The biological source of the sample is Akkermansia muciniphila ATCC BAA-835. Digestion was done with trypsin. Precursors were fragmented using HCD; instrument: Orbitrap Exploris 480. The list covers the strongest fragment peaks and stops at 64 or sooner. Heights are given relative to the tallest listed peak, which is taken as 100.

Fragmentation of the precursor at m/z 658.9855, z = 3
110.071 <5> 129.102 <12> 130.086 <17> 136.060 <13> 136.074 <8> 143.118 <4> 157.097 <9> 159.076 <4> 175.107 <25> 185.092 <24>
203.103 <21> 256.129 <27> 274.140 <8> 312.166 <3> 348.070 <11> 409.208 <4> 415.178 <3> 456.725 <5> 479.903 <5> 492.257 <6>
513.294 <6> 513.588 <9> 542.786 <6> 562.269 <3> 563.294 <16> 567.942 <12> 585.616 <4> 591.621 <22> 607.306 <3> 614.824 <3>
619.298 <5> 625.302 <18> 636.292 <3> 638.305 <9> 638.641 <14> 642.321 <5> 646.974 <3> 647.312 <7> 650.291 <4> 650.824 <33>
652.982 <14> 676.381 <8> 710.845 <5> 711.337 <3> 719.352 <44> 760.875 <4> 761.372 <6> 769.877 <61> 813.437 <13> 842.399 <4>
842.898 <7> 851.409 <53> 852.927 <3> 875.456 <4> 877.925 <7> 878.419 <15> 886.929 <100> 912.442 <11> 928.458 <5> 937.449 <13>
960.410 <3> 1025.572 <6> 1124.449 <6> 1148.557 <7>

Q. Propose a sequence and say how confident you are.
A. TTAYTHSERDHLAYGPR - confident

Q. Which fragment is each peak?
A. 886.93 [y15(2+)], 769.88 [y13(2+)], 851.41 [y14(2+)], 719.35 [y12(2+)], 650.82 [y11(2+)], 256.13 [b3-H2O], 175.11 [a2], 185.09 [b2-H2O], 591.62 [y15(3+)], 203.10 [b2], 625.30 [y16(3+)], 563.29 [y5], 878.42 [y15-NH3(2+)], 652.98 [precursor-H2O(3+)], 937.45 [y16(2+)], 813.44 [y7], 567.94 [y14(3+)], 676.38 [y6], 274.14 [b3], 136.07 [imm(Y)], 842.90 [y14-NH3(2+)], 877.93 [y15-H2O(2+)], 761.37 [y13-H2O(2+) iso1], 492.26 [y4], 542.79 [y9(2+)], 110.07 [imm(H)], 928.46 [y8], 710.85 [y12-NH3(2+)], 650.29 [b11(2+)], 760.88 [y13-H2O(2+)], 842.40 [y14-H2O(2+)], 312.17 [y3-NH3], 607.31 [y10(2+)]